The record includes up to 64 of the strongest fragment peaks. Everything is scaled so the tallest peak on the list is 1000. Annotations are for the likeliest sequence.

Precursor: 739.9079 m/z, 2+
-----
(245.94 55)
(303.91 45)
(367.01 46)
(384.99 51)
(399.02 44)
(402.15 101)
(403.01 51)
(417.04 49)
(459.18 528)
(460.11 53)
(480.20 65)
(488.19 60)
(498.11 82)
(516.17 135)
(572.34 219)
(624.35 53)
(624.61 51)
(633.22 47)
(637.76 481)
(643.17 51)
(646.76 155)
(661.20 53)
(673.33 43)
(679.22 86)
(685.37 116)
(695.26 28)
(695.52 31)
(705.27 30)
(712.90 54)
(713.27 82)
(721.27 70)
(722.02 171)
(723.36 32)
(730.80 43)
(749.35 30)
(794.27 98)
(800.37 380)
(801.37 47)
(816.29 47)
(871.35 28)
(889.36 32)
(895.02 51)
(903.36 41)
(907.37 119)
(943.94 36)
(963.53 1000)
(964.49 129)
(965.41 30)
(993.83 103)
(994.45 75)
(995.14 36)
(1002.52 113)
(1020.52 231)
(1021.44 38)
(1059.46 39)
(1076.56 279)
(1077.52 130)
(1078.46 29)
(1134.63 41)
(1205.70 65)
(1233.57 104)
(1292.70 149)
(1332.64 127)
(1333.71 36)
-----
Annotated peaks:
y4: 402.15
y5: 459.18
y5 13C: 460.11
a5: 488.19
b5-18: 498.11
b5: 516.17
y6: 572.34
y12-18^2+: 637.76
y12^2+: 646.76
b6-18: 661.20
b6: 679.22
y7: 685.37
parent-18^2+: 730.80
b7: 794.27
y8: 800.37
y8 13C: 801.37
b8-18: 889.36
b8: 907.37
y9: 963.53
y9 13C: 964.49
b9-18: 1002.52
b9: 1020.52
b9 13C: 1021.44
y10: 1076.56
b10: 1077.52
b10 13C: 1078.46
b11: 1134.63
y11: 1205.70
b12: 1233.57
y12: 1292.70
b13: 1332.64
b13 13C: 1333.71
Likeliest peptide: VSSEIYDLLGGVVK 99%
Monoisotopic mass: 1477.8028 Da; Intensity explained: 76%; Backbone bonds with an ion: 12 of 13; Neutral mass: 1477.801 Da; Order taken from the database: V1-S2

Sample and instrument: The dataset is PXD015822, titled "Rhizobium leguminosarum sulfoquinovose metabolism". Taxon: Rhizobium cf. leguminosarum. Conditions of this sample: material: whole cell lysate; treatment: sulfoquinovose. The digestion used trypsin. Mass spectrometer: LTQ Orbitrap Elite. Fragmentation method: CID. The fragment scans are low resolution (about ±0.5 m/z).